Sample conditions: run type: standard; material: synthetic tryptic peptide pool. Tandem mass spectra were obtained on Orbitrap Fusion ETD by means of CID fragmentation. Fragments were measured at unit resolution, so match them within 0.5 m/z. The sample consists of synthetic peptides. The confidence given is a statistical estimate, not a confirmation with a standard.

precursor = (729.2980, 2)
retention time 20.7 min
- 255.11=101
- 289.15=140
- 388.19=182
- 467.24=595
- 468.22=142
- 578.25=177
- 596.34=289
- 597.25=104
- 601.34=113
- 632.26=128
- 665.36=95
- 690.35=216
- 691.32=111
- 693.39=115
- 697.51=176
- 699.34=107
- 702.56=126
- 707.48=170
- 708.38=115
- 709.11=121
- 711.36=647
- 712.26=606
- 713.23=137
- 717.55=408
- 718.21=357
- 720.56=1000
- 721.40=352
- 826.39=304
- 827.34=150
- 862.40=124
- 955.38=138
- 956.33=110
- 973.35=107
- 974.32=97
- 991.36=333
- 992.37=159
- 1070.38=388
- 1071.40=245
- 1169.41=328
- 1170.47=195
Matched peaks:
y2+ 255.11
b2+ 289.15
b3+ 388.19
y4+ 467.24
y4+ isotope 468.22
y5-H2O+ 578.25
y5+ 596.34
y5+ isotope 597.25
b5+ 632.26
p-H2O++ 720.56
y7+ 826.39
y7+ isotope 827.34
b7+ 862.40
y8+ 955.38
b8-H2O+ 973.35
b8+ 991.36
b8+ isotope 992.37
y9+ 1070.38
y10+ 1169.41
y10+ isotope 1170.47
Hits:
1) C[Carbamidomethyl]QVDETEEPDVH [near certain, 99%]
Modifications: carbamidomethylation on C1; Elemental formula: C58H88N16O26S; Monoisotopic mass: 1456.5776 Da; Bonds covered: 7 of 11; Order taken from the database: C1-Q2, T6-E7, P9-D10, V11-H12